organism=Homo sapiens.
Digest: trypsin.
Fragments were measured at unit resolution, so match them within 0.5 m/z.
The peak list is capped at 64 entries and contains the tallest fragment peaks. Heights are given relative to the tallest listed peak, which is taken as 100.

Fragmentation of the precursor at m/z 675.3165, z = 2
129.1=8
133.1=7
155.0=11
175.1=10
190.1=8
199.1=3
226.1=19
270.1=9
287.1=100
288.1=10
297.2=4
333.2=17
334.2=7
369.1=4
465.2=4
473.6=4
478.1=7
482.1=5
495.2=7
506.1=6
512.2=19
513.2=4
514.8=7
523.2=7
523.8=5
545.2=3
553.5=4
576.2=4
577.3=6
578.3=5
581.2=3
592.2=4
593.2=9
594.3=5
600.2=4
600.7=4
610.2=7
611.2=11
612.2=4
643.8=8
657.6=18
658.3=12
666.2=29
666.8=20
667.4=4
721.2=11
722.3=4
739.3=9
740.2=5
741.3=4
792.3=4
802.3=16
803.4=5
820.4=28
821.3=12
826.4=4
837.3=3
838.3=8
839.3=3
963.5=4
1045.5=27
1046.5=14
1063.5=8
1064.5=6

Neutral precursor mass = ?
Using (m/z − 1.00728) × 2, the mass is 1348.618 Da.

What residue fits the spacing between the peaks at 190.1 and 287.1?
They sit 97.0 apart, and that matches proline (P) (residue mass 97.1).

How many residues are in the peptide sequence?
Residues: 12.

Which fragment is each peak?
  133.1 y1
  190.1 y2
  199.1 a2
  270.1 y3-NH3
  287.1 y3
  369.1 b3-H2O
  495.2 y5-NH3
  506.1 b4-H2O
  512.2 y5
  513.2 y5 iso1
  593.2 b5-H2O
  611.2 y6 or b5
  666.2 p-H2O 2+
  721.2 b6-H2O
  739.3 b6 or y7
  820.4 b7-H2O
  826.4 y8
  838.3 b7
  839.3 b7 iso1
  963.5 y9
  1045.5 b9-H2O
  1046.5 b9-H2O iso1
  1063.5 b9
  1064.5 b9 iso1

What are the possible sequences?
EPC[+57.0215]HSKVPQPGN, near certain, 99%

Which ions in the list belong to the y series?
y1, y2, y3, y5, y8 and y9.